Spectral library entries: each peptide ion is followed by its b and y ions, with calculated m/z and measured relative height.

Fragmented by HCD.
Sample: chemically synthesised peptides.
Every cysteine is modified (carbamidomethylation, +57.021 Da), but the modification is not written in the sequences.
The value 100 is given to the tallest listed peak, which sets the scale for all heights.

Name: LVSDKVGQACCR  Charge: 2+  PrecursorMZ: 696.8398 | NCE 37
(175.119, 8) y1
(213.160, 18) b2
(300.192, 3) b3
(335.150, 4) y2
(415.219, 4) b4
(489.734, 10) y8^2+
(495.180, 6) y3
(543.314, 2) b5
(547.247, 2) y9^2+
(566.217, 14) y4
(590.763, 6) y10^2+
(640.298, 3) y11^2+
(642.382, 7) b6
(694.276, 10) y5
(699.404, 1) b7
(751.297, 100) y6
(850.366, 60) y7
(978.461, 21) y8
(1093.488, 8) y9
(1180.520, 31) y10
(1279.588, 2) y11

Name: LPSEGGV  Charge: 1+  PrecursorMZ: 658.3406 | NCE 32
(118.086, 5) y1
(175.108, 6) y2
(211.144, 25) b2
(232.129, 11) y3
(298.176, 17) b3
(361.172, 11) y4
(427.219, 24) b4
(448.204, 9) y5
(484.240, 9) b5
(541.262, 6) b6
(545.257, 100) y6

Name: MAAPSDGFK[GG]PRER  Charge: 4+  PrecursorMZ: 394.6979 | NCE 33
(175.119, 22) y1
(203.085, 20) b2
(274.122, 20) b3
(279.161, 17) y4^2+
(304.162, 4) y2
(316.179, 2) y6^3+
(371.175, 3) b4
(400.230, 16) y5^2+
(434.890, 11) y10^3+
(473.764, 25) y6^2+
(502.275, 100) y7^2+
(557.315, 9) y4
(559.789, 37) y8^2+
(603.305, 65) y9^2+
(651.831, 19) y10^2+
(687.350, 2) y11^2+

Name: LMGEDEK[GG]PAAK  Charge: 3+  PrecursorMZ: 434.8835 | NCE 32
(147.113, 12) y1
(193.624, 4) y4^2+
(218.150, 19) y2
(245.132, 7) b2
(289.187, 11) y3
(302.153, 2) b3
(314.692, 1) y5^2+
(379.214, 1) y6^2+
(386.240, 100) y4
(431.196, 1) b4
(436.727, 5) y7^2+
(501.249, 5) y8^2+
(529.759, 5) y9^2+
(546.223, 2) b5
(595.280, 4) y10^2+
(628.378, 15) y5
(757.420, 7) y6
(872.447, 18) y7
(1001.490, 4) y8
(1058.511, 8) y9

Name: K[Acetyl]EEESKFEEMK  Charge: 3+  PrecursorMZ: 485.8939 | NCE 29
(147.113, 48) y1
(278.153, 89) y2
(300.155, 60) b2
(342.157, 14) y5^2+
(387.187, 6) b6^2+
(407.196, 17) y3
(429.198, 32) b3
(449.721, 61) y7^2+
(460.722, 2) b7^2+
(514.242, 13) y8^2+
(525.243, 12) b8^2+
(536.238, 38) y4
(558.241, 32) b4
(578.763, 75) y9^2+
(589.764, 28) b9^2+
(643.284, 87) y10^2+
(645.273, 12) b5
(683.307, 100) y5
(773.368, 4) b6
(811.402, 10) y6
(898.434, 16) y7
(920.436, 2) b7
(1027.476, 9) y8
(1049.479, 3) b8
(1178.521, 8) b9

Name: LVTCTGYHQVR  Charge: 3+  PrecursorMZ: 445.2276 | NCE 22
(175.119, 2) y1
(213.160, 11) b2
(402.246, 2) y3
(430.722, 4) y7^2+
(510.738, 7) y8^2+
(539.305, 3) y4
(561.261, 100) y9^2+
(610.796, 14) y10^2+
(632.307, 5) b6
(759.390, 3) y6
(860.437, 6) y7

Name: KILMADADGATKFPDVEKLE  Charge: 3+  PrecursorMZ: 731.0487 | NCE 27
(148.060, 16) y1
(242.186, 29) b2
(261.145, 45) y2
(355.270, 18) b3
(389.239, 34) y3
(415.219, 18) y7^2+
(486.311, 16) b4
(488.753, 13) y8^2+
(518.282, 16) y4
(544.276, 8) b11^2+
(552.800, 5) y9^2+
(557.348, 13) b5
(603.324, 5) y10^2+
(617.350, 13) y5
(667.354, 26) y12^2+
(672.375, 16) b6
(681.858, 53) b13^2+
(724.867, 5) y13^2+
(730.384, 37) b14^2+
(732.377, 8) y6
(743.412, 5) b7
(760.386, 13) y14^2+
(787.898, 16) b15^2+
(817.899, 18) y15^2+
(829.430, 100) y7
(837.432, 18) b16^2+
(853.418, 32) y16^2+
(858.439, 24) b8
(901.953, 71) b17^2+
(915.460, 11) b9
(918.938, 42) y17^2+
(966.001, 29) b18^2+
(975.480, 87) y18^2+
(976.499, 58) y8
(986.498, 21) b10
(1032.022, 42) y19^2+
(1087.545, 26) b11
(1104.594, 5) y9
(1215.640, 8) b12